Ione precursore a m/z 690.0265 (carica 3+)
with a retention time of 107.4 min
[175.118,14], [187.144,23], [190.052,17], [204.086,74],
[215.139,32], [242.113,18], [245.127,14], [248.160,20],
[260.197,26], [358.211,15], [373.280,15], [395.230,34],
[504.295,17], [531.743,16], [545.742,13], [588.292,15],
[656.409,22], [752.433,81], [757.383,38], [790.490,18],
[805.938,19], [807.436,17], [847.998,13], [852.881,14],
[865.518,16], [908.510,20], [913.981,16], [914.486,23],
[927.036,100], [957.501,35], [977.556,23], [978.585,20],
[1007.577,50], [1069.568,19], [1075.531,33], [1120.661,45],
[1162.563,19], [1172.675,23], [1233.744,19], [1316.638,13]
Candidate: GPSSEAMHVGHLIPFIFTK
Confidence: 0.99
PTMs: none; Chemical formula: C96H146N24O25S; Calculated monoisotopic mass: 2067.0612 Da; Precursor error: -1.7 ppm; Bond coverage: 9 of 18; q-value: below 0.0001
Peak identities:
  242.113 b3
  248.160 y2
  358.211 int IPF
  395.230 y3
  545.742 b11(2+)
  752.433 y6
  805.938 y14(2+)
  865.518 y7
  913.981 y16(2+)
  914.486 y16(2+)+i
  957.501 y17(2+)
  1172.675 y10
  1316.638 b13
Likely also present: NWRPQLLVLLK [z=2] - y2 260.197, y3 373.280, b7 908.510, b8 1007.577, b9 1120.661, b10 1233.744

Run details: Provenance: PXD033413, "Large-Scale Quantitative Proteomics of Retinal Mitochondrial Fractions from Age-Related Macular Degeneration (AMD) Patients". The sample material stems from Homo sapiens. The sample: material: retinal pigment epithelium, organelle-enriched fraction; clinical group: early AMD (Minnesota Grading System stage 2). The protein sample was treated with trypsin for digestion. The measurements were made on Orbitrap Fusion Lumos.